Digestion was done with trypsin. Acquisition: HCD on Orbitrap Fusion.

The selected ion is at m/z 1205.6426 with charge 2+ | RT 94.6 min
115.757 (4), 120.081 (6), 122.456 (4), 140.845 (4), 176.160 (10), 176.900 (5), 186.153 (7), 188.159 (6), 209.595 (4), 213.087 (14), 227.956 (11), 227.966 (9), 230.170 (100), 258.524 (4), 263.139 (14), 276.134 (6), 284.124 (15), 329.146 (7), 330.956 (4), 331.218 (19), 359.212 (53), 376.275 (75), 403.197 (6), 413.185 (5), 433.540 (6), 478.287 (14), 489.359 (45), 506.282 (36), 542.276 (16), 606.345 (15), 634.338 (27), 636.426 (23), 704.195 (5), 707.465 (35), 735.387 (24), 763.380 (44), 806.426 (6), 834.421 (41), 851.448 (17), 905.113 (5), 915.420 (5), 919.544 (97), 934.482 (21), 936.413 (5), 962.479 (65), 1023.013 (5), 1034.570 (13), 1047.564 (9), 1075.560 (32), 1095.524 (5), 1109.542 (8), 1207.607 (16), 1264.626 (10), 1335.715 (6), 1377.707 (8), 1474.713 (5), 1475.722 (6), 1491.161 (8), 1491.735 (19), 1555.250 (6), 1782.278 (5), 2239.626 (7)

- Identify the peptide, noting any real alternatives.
  (+229.16)-EFQEAQLMGLDPDAFLK(+229.16)
Confidence in the match: 0.99

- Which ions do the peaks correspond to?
  120.08 [immonium F], 213.09 [internal DP], 230.17 [cleaved tag], 276.13 [internal FQ], 284.12 [internal PDA], 329.15 [internal QEA], 331.22 [a1+], 359.21 [b1+], 376.28 [y1+], 478.29 [a2+], 489.36 [y2+], 506.28 [b2+], 606.35 [a3+], 634.34 [b3+], 636.43 [y3+], 707.47 [y4+], 735.39 [a4+], 763.38 [b4+], 806.43 [a5+], 834.42 [b5+], 919.54 [y6+], 934.48 [a6+], 962.48 [b6+], 1034.57 [y7+], 1047.56 [a7+], 1075.56 [b7+], 1335.72 [y10+], 1474.71 [b11-NH3+], 1475.72 [b11-NH3+ M+1], 1491.74 [b11+]

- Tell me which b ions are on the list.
  b1, b2, b3, b4, b5, b6, b7 and b11.

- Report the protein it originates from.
  Myosin-VIIa (ck, Q9V3Z6), residues 1076 to 1092.